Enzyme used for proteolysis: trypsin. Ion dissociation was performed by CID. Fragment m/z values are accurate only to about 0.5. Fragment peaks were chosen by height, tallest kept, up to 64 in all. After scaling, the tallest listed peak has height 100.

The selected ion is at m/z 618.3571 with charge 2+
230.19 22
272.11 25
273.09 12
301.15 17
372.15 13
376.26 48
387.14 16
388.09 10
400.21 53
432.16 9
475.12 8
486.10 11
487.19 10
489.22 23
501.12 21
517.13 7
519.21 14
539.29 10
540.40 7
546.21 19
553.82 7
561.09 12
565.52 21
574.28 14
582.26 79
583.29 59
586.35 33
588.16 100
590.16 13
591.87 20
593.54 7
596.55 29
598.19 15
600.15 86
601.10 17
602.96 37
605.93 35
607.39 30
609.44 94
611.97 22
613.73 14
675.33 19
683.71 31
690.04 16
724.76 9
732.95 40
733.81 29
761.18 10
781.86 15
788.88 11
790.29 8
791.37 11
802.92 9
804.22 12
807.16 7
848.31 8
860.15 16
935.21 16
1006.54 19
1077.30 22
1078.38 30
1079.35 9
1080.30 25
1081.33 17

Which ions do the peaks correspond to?
376.26 (y(1)), 475.12 (y(2)), 546.21 (y(3)), 675.33 (y(4)), 301.15 (b(1)), 432.16 (b(2)), 761.18 (b(5)), 609.44 (precursor-H2O++)

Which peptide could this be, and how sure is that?
[+229.1629]-AMEEAVK[+229.1629]
Certainty: very likely, 95%

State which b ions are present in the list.
b1, b2 and b5.